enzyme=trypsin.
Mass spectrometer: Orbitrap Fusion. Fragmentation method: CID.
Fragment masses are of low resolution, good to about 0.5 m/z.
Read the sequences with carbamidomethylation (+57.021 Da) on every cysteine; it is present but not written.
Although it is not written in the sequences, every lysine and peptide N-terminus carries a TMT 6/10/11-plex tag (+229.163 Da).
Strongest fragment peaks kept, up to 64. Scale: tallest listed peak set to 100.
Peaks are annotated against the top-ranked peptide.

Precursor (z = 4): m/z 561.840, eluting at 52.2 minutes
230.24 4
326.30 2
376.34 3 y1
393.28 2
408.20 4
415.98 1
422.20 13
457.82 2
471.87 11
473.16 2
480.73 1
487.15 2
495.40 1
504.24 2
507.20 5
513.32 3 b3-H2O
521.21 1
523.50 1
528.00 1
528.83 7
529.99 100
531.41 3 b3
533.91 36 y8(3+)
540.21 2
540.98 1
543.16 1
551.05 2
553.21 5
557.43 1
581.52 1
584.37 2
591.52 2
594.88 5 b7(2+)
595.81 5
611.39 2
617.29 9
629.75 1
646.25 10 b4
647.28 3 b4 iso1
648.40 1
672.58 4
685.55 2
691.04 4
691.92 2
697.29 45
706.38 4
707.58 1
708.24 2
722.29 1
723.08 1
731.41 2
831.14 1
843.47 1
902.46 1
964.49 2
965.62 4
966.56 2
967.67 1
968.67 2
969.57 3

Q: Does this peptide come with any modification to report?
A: No, none to report.

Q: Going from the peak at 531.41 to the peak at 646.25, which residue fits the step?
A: Gap of 114.84 observed, consistent with residue mass 115.03 for aspartate (D).

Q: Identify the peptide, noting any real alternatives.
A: TEADNAKPEKPK - 99%